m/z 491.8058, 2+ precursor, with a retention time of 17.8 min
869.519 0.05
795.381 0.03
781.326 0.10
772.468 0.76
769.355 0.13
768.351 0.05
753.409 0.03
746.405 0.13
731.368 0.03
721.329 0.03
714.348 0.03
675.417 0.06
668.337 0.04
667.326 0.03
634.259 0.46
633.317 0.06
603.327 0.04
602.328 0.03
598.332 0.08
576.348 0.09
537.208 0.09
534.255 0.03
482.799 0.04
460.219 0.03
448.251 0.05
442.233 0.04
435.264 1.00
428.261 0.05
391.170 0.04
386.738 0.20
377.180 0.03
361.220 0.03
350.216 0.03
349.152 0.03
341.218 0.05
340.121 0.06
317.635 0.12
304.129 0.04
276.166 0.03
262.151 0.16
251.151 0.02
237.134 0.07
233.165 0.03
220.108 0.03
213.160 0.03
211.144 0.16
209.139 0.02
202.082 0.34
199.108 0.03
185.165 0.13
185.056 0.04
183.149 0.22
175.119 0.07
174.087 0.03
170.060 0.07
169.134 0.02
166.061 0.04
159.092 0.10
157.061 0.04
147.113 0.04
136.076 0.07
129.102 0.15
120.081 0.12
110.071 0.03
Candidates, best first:
1. LPPVKSVSR (0.99)
Mods: none
Theoretical neutral mass: 981.5971 Da
Share of listed intensity explained: 46%
Bonds covered: 8 of 8
Precursor neutral mass: 981.597 Da
What each peak is:
- 435.264: y8^2+
- 772.468: y7
- 183.149: a2
- 386.738: y7^2+
- 262.151: y2
- 211.144: b2
- 576.348: y5
- 175.119: y1
- 675.417: y6
- 448.251: y4
- 869.519: y8
- 482.799: prec-18^2+
- 361.220: y3

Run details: Sample conditions: run type: standard. Fragmentation method: HCD. These are synthetic peptides, not a digest.